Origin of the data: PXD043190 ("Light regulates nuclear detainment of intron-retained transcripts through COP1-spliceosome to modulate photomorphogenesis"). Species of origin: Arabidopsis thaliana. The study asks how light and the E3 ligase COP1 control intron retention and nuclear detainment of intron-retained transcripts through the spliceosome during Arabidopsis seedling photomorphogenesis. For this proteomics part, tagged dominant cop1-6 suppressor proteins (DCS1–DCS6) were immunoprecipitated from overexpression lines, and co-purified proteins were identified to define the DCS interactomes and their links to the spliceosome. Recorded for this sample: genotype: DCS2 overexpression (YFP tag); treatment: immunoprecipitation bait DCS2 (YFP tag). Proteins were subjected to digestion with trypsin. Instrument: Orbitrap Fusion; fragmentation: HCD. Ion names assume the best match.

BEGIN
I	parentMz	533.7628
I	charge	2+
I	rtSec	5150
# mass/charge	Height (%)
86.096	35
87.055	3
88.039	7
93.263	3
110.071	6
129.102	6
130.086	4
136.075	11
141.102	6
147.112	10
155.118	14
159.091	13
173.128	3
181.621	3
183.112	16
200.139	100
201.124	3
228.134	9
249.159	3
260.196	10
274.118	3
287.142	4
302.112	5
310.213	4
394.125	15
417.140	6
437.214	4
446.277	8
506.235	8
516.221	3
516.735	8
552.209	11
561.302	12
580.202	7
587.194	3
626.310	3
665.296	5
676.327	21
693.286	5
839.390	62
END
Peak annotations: y(1) +K (147.112), y(2) +L (260.196), y(3) +W (446.277), y(4) +D (561.302), y(5) +D (676.327), y(6) +Y (839.390), b(2) +NI (228.134), y(1)-H2O (129.102), y(1)-NH3 (130.086), a(1) (87.055), a(2) (200.139), internal-DW-CO (274.118), internal-DW (302.112), internal-YDD (394.125), internal-DDW (417.140), internal-YDDW (580.202), L/I immonium (86.096), D immonium (88.039), Y immonium (136.075), W immonium (159.091)
Interpretation: NIYDDWLK
Confidence: 99%
Molecular formula: C50H71N11O15
Mass error: -1.9 ppm
Explained intensity: 75%
Cleavages seen: 6 of 7
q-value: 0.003
Precursor neutral mass: 1065.511 Da
Peptide ends: one end was not made by the enzyme